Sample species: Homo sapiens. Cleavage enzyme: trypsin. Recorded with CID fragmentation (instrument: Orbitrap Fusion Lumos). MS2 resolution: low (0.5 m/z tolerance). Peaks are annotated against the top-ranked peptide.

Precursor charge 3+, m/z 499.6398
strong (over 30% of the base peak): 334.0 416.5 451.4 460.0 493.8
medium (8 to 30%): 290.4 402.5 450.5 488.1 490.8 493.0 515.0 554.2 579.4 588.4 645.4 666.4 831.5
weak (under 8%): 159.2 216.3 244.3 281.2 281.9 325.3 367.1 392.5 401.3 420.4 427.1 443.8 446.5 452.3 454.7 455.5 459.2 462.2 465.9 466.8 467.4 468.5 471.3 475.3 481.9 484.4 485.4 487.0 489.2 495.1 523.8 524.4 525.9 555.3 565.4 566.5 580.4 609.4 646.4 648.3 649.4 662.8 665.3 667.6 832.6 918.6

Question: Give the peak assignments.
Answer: y1 +K(+304.21) at 451.4 | y2 +Q at 579.4 | y2^2+ at 290.4 | y3 +S at 666.4 | y3^2+ at 334.0 | b5 at 831.5 | b5^2+ at 416.5 | b6 +S at 918.6 | b6^2+ at 460.0 | y3-NH3 at 649.4 | b7-H2O^2+ at 515.0 | prec-H2O^3+ at 493.8 | y1 13C at 452.3 | y2 13C at 580.4 | y3 13C at 667.6 | b5 13C at 832.6

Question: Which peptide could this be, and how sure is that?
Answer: (+304.21)-AGERISQK(+304.21), good

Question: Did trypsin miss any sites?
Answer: 1 in total, after R4.

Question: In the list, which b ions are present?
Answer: b5 and b6.